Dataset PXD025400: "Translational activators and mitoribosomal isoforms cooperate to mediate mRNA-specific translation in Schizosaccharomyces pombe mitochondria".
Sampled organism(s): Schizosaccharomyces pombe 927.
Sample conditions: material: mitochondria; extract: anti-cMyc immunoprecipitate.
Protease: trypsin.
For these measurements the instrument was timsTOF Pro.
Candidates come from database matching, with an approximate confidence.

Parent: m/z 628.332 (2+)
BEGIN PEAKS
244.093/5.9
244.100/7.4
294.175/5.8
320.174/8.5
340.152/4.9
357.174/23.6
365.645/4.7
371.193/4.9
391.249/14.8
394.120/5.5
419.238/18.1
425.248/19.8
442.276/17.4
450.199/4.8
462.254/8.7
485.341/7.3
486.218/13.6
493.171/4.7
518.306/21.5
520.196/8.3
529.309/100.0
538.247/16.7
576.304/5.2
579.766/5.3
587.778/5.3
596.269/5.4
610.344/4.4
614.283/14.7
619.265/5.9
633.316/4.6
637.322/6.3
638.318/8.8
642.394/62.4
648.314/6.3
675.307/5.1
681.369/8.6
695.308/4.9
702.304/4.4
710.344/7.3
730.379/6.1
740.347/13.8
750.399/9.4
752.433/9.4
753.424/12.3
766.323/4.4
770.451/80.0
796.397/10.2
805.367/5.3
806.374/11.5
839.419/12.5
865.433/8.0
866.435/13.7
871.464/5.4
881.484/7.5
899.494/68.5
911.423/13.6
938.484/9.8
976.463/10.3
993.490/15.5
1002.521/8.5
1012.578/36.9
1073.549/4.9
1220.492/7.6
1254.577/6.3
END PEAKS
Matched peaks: [(442.28, "y4"), (529.31, "y5"), (642.39, "y6"), (770.45, "y7"), (899.49, "y8"), (1012.58, "y9"), (244.09, "b2"), (357.17, "b3"), (486.22, "b4"), (614.28, "b5"), (425.25, "y4-NH3"), (753.42, "y7-NH3"), (881.48, "y8-H2O"), (340.15, "b3-NH3"), (596.27, "b5-H2O"), (371.19, "int LEQ")]
Proposed sequence: NELEQISPGIR, very strong
Molecular formula: C53H90N16O19 | Monoisotopic mass: 1254.6568 Da | Protein match: Decaprenyl-diphosphate synthase subunit 1 (dps1, O43091) | Position in protein: 39-49